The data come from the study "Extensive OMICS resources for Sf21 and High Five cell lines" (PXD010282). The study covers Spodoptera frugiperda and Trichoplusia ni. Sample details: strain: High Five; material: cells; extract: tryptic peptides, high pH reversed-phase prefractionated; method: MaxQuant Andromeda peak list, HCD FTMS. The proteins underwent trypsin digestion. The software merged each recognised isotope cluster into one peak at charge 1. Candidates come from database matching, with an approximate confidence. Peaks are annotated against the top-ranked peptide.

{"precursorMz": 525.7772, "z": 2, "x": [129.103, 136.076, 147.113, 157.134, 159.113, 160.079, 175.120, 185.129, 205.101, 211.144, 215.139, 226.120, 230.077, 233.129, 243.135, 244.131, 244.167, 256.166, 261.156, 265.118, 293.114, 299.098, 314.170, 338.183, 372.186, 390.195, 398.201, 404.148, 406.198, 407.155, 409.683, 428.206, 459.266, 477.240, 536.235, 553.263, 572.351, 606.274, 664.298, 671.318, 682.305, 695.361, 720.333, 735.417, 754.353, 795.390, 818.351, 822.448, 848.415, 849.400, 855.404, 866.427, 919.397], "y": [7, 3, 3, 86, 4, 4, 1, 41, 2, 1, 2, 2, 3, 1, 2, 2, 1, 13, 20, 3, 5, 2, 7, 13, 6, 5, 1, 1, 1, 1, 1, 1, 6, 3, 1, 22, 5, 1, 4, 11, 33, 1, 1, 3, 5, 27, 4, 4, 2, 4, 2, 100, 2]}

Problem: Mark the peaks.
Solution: 147.113 y1, 261.156 y2, 390.195 y3, 553.263 y4, 682.305 y5, 795.390 y6, 398.201 y6++, 866.427 y7, 185.129 b2, 256.166 b3, 129.103 y1-H2O, 244.131 y2-NH3, 372.186 y3-H2O, 536.235 y4-NH3, 664.298 y5-H2O, 848.415 y7-H2O, 849.400 y7-NH3, 157.134 a2, 215.139 internal LE-CO, 243.135 internal LE, 265.118 internal EY-CO, 293.114 internal EY, 314.170 internal ALE, 406.198 internal LEY, 407.155 internal YEN, 136.076 imm(Y)

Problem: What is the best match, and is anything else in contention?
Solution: AIALEYENK, probability 99%

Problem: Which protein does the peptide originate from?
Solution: Gem-associated protein 8-like (LOC113497572, A0A7E5VXF8, Trichoplusia ni), residues 82 to 90.

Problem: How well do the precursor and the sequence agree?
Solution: The theoretical m/z is 525.7769, which gives an error of +0.5 ppm.

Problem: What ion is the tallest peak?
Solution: The signal at m/z 866.427 is annotated y7: the last 7 residues (ALEYENK), charge 1+.

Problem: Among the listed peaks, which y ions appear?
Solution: y1, y2, y3, y4, y5, y6 and y7.